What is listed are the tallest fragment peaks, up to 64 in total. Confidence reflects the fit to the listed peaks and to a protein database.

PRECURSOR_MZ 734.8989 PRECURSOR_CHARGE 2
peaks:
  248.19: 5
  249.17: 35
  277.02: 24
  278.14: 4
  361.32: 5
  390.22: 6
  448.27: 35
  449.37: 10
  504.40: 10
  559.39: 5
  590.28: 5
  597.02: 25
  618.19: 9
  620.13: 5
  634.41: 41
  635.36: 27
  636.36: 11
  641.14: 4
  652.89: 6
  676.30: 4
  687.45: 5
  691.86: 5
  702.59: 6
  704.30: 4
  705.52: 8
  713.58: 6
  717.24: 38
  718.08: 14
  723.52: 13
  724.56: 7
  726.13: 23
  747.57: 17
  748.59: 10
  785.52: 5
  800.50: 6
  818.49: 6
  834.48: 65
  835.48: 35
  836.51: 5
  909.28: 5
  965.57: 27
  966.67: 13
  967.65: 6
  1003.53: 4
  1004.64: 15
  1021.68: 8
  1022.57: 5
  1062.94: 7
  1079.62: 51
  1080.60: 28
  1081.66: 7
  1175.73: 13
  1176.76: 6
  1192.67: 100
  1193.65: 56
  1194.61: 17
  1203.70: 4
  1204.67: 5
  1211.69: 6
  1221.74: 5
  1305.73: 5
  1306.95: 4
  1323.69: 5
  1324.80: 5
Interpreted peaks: 248.19 y2, 361.32 y3, 448.27 y4, 634.41 y5, 747.57 y6, 834.48 y7, 965.57 y8, 1079.62 y9, 1192.67 y10, 597.02 y10 2+, 277.02 b2, 390.22 b3, 504.40 b4, 635.36 b5, 1021.68 b8, 1221.74 b10, 1175.73 y10-NH3, 618.19 b5-NH3, 704.30 b6-H2O, 818.49 b7-NH3, 1003.53 b8-H2O, 1203.70 b10-H2O, 1204.67 b10-NH3, 249.17 a2, 726.13 p-H2O 2+, 449.37 y4 isotope, 636.36 b5 isotope, 748.59 y6 isotope, 966.67 y8 isotope, 1022.57 b8 isotope, 1080.60 y9 isotope, 1176.76 y10-NH3 isotope, 1193.65 y10 isotope
Possible sequences: {"YILNMSLWSLTK": "99%"}
Molecular formula: C69H109N15O18S
Calculated monoisotopic mass: 1467.7796 Da
Matched intensity: 72%
From protein: DNA topoisomerase 2-beta (TOP2B, Q02880)
Protein's organism: Homo sapiens
Precursor neutral mass: 1467.783 Da

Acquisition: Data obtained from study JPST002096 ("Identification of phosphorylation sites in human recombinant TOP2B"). Sampled organism(s): Homo sapiens. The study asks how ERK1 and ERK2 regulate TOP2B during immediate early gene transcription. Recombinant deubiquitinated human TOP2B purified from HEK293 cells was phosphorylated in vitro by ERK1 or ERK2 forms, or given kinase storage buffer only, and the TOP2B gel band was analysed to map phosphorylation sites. In vitro kinase assay, SDS-PAGE, TOP2B band excised; in-gel reduction (TCEP), alkylation (iodoacetamide), trypsin digestion; nano C18 LC, 60 min gradient; LTQ-Orbitrap Velos Pro, positive mode, top-10 data-dependent CID; Mascot phosphosite search. Sample details: strain: HEK293 (protein source); material: recombinant deubiquitinated TOP2B protein, gel band; treatment: none (ERK storage buffer); method: nano C18 LC-MS/MS, LTQ-Orbitrap Velos Pro, CID top-10. The protease here was trypsin. Fragmentation method: CID. Fragment tolerance: 0.5 m/z.